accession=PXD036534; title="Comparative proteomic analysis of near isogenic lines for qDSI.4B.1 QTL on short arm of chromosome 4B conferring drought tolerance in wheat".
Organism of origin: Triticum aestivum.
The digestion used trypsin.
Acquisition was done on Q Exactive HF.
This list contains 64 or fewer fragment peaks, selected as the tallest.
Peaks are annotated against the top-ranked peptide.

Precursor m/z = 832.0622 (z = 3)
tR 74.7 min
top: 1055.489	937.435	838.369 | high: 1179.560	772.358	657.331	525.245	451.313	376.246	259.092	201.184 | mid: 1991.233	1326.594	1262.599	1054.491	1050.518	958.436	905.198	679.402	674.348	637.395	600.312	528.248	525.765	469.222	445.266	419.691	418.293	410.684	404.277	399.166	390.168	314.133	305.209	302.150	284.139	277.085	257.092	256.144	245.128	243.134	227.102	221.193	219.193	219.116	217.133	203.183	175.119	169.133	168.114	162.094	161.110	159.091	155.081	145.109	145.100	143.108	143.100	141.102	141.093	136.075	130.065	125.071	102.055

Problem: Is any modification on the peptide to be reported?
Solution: Yes; an iTRAQ 8-plex tag on the N-terminus, methylthio (MMTS) blocking on C2, oxidation on M9, methylthio (MMTS) blocking on C15 and an iTRAQ 8-plex tag on K16.

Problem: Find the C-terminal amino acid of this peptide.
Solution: K (lysine).

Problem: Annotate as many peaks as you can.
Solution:
- 102.055: E immonium
- 159.091: W immonium
- 243.134: internal-LE
- 256.144: internal-PW-CO
- 277.085: internal-EM[+15.9949]
- 284.139: internal-PW
- 305.209: intact tag
- 314.133: internal-PTD
- 376.246: b(1)
- 390.168: internal-LEM[+15.9949]
- 399.166: internal-PWD
- 451.313: y(1)
- 525.245: b(2)
- 528.248: y(6)²⁺
- 600.312: y(2)
- 657.331: y(3)
- 772.358: y(4)
- 838.369: b(5)
- 937.435: b(6)
- 958.436: y(5)
- 1050.518: b(7)
- 1055.489: y(6)
- 1179.560: b(8)
- 1262.599: b(9)-CH4SO
- 1326.594: b(9)

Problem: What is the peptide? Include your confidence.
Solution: [+304.2054]-AC[+45.9877]PTDVLEM[+15.9949]IPWDGC[+45.9877]K[+304.2054] (near certain, 99%)

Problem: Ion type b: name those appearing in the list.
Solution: b1, b2, b5, b6, b7, b8 and b9.

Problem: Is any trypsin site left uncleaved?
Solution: Zero.

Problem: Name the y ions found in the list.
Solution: y1, y2, y3, y4, y5 and y6.

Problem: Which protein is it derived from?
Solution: Photosystem I iron-sulfur center (psaC, P69415), residues 20 to 35; the same sequence is also encoded elsewhere (other genes: 1).